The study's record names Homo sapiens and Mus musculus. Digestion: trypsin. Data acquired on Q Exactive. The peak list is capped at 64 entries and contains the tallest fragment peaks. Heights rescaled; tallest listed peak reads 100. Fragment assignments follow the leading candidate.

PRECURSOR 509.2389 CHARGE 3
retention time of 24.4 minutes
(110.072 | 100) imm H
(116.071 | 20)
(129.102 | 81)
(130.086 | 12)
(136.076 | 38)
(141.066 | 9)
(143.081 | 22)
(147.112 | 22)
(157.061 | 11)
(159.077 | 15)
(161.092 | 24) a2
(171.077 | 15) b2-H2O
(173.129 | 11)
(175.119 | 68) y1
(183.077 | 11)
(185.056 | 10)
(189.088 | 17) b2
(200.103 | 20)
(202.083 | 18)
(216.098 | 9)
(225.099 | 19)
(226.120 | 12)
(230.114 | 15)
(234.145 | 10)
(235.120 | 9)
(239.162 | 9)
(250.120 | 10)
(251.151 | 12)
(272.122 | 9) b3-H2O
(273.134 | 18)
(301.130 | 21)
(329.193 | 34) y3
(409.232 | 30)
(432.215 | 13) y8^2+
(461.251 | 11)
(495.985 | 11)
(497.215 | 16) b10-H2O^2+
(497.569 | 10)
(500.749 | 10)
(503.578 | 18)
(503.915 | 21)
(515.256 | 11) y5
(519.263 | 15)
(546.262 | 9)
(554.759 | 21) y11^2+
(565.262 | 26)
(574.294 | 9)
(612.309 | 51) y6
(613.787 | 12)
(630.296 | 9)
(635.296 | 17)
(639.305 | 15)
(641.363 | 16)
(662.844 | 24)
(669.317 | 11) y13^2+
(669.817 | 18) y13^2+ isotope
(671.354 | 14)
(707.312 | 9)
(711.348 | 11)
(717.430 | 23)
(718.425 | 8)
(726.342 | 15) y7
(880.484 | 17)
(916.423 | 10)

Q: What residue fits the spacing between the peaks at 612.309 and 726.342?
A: Gap: 114.033 | Match: asparagine (N) | Residue mass: 114.043

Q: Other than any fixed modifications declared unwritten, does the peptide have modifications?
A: The answer is no.

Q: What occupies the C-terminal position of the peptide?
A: That is arginine (R).

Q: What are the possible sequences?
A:
#1 STTQASSHNPGEPGR (prob. 0.99)

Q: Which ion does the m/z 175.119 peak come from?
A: That's y1 at m/z 175.119, in other words the last residue (R), charge 1+.

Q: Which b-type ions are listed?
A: b2.